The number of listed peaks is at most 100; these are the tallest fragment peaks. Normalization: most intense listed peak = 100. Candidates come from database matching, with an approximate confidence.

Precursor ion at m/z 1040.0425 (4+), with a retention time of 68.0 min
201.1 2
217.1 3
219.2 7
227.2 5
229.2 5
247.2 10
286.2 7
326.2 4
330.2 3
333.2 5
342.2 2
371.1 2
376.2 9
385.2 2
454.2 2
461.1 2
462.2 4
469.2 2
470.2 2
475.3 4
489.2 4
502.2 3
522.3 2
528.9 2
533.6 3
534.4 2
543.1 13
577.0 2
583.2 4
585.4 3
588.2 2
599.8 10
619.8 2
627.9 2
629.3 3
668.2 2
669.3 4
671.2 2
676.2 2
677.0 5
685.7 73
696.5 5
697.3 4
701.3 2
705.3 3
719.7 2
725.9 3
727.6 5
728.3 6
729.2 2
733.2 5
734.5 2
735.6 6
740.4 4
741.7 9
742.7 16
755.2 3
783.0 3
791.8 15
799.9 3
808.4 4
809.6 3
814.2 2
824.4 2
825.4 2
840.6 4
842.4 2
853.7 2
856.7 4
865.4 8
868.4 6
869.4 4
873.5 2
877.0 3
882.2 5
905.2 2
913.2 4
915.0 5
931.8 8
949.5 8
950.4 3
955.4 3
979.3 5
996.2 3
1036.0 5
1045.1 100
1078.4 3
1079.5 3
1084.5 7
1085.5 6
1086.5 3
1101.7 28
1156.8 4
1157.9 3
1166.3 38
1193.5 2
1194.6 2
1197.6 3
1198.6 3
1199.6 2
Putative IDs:
#1 IGITHFAQSELGDIVFVELPEVGAEIKADEPFGSVESVK (secure)
Molecular formula: C189H294N44O61 | Theoretical neutral mass: 4156.1256 Da | Matched intensity: 31% | Cleavages seen: 17 of 38 | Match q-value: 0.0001 | Protein: Glycine cleavage system H protein (gcvH, O32174) | Observed mass: 4156.141 Da | Residues the ladder does not order: I1-T4, G12-D13, F16-E21, V22-A28, D29-E30, P31-F32, G33-V35, S37-K39
Peaks accounted for: 333.2 is y(3), 385.2 is b(4), 462.2 is y(4), 522.3 is b(5), 543.1 is b(10)++ or y(5)-H2O, 599.8 is b(11)++, 669.3 is b(6), 685.7 is b(13)++, 705.3 is y(7), 740.4 is b(7), 741.7 is b(14)++, 791.8 is b(15)++, 868.4 is b(8), 931.8 is y(18)++, 949.5 is y(9), 950.4 is y(9) 13C, 955.4 is b(9), 1084.5 is b(10), 1085.5 is b(10) 13C, 1193.5 is y(11), 1194.6 is y(11) 13C, 1197.6 is b(11), 1198.6 is b(11) 13C

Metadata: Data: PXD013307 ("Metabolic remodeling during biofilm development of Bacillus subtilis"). Biological source: Bacillus subtilis subsp. subtilis NCIB 3610 = ATCC 6051 = DSM 10. Peptides were produced with trypsin as the protease. The technique used to fragment the peptides was HCD. Fragments were measured at unit resolution, so match them within 0.5 m/z.